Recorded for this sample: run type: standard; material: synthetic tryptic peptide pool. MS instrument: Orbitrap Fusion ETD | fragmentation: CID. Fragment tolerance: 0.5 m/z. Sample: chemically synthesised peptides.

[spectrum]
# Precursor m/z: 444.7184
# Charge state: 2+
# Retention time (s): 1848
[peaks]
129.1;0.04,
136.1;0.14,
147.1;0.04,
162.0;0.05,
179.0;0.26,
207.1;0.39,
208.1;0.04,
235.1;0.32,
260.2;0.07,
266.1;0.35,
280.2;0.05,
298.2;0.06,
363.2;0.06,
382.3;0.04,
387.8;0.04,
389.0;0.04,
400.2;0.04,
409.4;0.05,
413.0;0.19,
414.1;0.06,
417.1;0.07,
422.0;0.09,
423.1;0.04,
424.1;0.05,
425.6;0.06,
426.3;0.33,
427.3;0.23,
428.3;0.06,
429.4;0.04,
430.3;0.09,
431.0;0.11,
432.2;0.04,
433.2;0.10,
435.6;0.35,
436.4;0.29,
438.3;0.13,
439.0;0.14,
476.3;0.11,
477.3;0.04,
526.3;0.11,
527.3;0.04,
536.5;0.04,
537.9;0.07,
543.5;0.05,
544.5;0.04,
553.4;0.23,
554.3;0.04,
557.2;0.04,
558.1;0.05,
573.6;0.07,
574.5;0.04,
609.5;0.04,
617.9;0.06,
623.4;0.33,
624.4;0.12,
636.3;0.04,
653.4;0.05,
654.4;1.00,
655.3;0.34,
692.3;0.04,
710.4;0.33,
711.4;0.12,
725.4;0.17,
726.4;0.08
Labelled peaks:
  179.0 y1
  207.1 a2
  235.1 b2
  266.1 y2
  363.2 b3
  413.0 y3
  414.1 y3 iso1
  435.6 precursor-H2O++
  476.3 b4
  477.3 b4 iso1
  526.3 y4
  527.3 y4 iso1
  623.4 b5
  624.4 b5 iso1
  636.3 y5-H2O
  654.4 y5
  655.3 y5 iso1
  692.3 b6-H2O
  710.4 b6
  711.4 b6 iso1
  725.4 y6
  726.4 y6 iso1
Likeliest peptide: YAKLFSC(cam), 0.99
Mods: carbamidomethylation on C7; Formula: C41H61N9O11S; Monoisotopic mass: 887.4211 Da; Matched intensity: 59%; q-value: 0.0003; Order taken from the database: none